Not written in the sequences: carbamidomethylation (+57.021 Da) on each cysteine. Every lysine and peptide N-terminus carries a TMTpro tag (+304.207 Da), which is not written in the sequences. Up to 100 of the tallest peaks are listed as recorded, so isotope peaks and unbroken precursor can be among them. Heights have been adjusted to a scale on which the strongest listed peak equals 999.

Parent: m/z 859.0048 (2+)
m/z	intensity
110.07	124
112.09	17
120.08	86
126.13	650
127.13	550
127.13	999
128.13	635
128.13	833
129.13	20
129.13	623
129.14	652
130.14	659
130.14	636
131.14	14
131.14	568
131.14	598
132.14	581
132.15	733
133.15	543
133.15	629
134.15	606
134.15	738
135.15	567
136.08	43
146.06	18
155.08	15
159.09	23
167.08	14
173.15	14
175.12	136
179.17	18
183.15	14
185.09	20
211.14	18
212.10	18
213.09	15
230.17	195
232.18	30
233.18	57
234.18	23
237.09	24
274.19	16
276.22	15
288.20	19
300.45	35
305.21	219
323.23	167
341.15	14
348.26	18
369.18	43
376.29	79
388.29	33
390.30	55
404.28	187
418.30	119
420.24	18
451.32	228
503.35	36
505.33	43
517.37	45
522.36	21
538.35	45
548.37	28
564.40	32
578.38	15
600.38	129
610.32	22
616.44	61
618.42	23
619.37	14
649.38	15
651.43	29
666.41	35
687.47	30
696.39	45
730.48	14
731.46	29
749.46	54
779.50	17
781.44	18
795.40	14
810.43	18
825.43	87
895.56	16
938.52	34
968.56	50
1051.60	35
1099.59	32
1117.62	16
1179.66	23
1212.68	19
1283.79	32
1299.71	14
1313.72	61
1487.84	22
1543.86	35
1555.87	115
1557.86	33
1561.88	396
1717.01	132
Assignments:
m/z 127.13: reporter
m/z 128.13: reporter
m/z 134.15: reporter
m/z 132.15: reporter
m/z 130.14: reporter
m/z 129.14: reporter
m/z 126.13: reporter
m/z 130.14: reporter
m/z 128.13: reporter
m/z 133.15: reporter
m/z 129.13: reporter
m/z 134.15: reporter
m/z 131.14: reporter
m/z 132.14: reporter
m/z 131.14: reporter
m/z 135.15: reporter
m/z 127.13: reporter
m/z 133.15: reporter
m/z 451.32: y1
m/z 305.21: whole tag
m/z 1717.01: precursor
m/z 418.30: b1
m/z 825.43: b4
m/z 390.30: a1
m/z 696.39: b3
m/z 538.35: y2
m/z 136.08: Y immonium
m/z 1051.60: b6
m/z 666.41: y3
m/z 938.52: b5
m/z 1179.66: b7
m/z 129.13: reporter
m/z 779.50: y4
m/z 649.38: y3-NH3
m/z 131.14: reporter
m/z 1299.71: y8
Proposed sequence: IYDEILQSK
Reliability: confident
Modified residues: only the fixed ones
Formula: C66[13C]14H131N13[15N]4O23
Theoretical neutral mass: 1715.9955 Da
Precursor error: -0.3 ppm
Intensity explained: 81%
Cleavages seen: 7 of 8
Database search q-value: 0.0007
Organism: Homo sapiens
Observed mass: 1715.995 Da
Residues the ladder does not order: Y2-D3

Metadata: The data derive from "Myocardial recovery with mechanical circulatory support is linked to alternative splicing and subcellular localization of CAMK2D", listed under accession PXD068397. The origin of the sample is Homo sapiens. Enzyme: trypsin. Analysis was carried out on Q Exactive HF-X. Fragment peaks have been charge-reduced to 1+ wherever their charge could be determined.